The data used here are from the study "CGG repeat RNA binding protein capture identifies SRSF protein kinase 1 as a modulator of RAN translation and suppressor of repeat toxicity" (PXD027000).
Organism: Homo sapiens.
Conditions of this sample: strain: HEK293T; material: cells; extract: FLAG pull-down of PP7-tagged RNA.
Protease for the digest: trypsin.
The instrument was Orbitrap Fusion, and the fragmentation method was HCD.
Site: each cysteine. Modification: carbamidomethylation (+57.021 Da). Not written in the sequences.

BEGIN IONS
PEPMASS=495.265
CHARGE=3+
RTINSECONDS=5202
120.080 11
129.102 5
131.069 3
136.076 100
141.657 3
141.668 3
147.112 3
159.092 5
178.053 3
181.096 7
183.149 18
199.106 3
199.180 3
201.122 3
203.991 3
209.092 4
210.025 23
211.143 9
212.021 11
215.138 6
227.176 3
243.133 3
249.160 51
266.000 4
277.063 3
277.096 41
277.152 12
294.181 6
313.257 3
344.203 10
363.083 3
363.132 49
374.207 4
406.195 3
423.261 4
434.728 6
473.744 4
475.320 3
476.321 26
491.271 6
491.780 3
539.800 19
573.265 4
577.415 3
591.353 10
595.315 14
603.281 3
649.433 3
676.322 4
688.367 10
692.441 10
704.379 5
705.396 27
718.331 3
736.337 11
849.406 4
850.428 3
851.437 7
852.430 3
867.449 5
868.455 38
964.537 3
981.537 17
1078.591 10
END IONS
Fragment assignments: imm Y = 136.076, int PL-CO = 183.149, int PL = 211.143, int LE-CO = 215.138, int LE = 243.133, a2 = 249.160, b2 = 277.152, y2 = 313.257, int PLY = 374.207, b3 = 406.195, y6 2+ = 434.728, y3 = 476.321, y7 2+ = 491.271, y8 2+ = 539.800, y4 = 591.353, y9-H2O 2+ = 595.315, y5-NH3 = 688.367, y5 = 705.396, y6-H2O = 850.428, y6-NH3 = 851.437, y6 = 868.455, y7 = 981.537, y8 = 1078.591
Plausible peptides:
#1 YLEPLYNDYR[+6.0201]K[+4.0251]: 99%
Formula: C63[13C]6H96[2H]4N16O20; Explained intensity: 59%; Protein match: Pre-mRNA-splicing factor 38A (PRPF38A, Q8NAV1); Protein's organism: Homo sapiens; Measured neutral mass: 1482.773 Da; Order not fixed by the main ion series: Y1-L2, R10-K11